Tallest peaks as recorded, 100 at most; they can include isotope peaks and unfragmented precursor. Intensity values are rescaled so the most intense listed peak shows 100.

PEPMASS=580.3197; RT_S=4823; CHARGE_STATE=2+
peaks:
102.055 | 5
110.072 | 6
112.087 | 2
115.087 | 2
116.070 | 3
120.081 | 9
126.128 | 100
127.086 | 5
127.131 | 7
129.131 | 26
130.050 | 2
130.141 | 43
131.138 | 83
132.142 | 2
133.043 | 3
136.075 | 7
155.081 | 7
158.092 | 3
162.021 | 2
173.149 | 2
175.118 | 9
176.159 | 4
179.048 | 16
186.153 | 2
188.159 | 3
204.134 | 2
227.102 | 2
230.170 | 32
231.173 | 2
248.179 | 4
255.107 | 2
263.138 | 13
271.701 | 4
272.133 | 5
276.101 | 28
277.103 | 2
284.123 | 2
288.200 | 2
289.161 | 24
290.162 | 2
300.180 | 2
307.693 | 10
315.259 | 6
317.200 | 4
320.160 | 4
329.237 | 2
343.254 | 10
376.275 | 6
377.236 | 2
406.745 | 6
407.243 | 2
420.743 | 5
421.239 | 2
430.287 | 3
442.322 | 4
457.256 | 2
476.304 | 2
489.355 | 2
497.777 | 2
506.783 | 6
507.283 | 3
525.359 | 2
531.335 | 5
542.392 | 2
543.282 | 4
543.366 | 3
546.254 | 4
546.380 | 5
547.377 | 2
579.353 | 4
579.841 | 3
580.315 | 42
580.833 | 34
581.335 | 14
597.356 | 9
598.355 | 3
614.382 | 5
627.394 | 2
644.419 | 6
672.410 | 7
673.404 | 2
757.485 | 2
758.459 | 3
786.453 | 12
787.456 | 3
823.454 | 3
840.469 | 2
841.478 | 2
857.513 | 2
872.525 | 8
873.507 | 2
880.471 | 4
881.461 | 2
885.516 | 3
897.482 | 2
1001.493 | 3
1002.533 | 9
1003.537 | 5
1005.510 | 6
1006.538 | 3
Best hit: (+229.16)-LRDPEGPF - 98%
Mods: a TMT 6/10/11-plex tag on the N-terminus; Elemental formula: C50[13C]4H83N12[15N]O15; Calculated monoisotopic mass: 1158.6236 Da; Mass error: +1.1 ppm; Intensity explained: 54%; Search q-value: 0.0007; Organism: Equus caballus; Measured neutral mass: 1158.625 Da
Assigned peaks: 263.14 = y2; 320.16 = y3; 546.25 = y5; 343.25 = b1; 614.38 = b3; 840.47 = b5; 420.74 = b5^2; 897.48 = b6; 497.78 = b7^2; 597.36 = b3-NH3; 823.45 = b5-NH3; 880.47 = b6-NH3; 315.26 = a1; 580.32 = precursor^2; 102.06 = imm E; 112.09 = imm R-NH3; 120.08 = imm F; 230.17 = tag ion; 126.13 = tag reporter; 127.13 = tag reporter; 129.13 = tag reporter; 130.14 = tag reporter; 131.14 = tag reporter; 132.14 = tag reporter+i; 231.17 = tag ion+i; 598.36 = b3-NH3+i; 841.48 = b5+i

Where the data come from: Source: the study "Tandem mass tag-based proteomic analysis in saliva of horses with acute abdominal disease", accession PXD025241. The analysed material came from Equus caballus. Conditions of this sample: material: saliva; mixed conditions: acute abdominal disease and healthy horses with pooled internal standard. Protein cleavage by trypsin. Data acquired on Q Exactive Plus.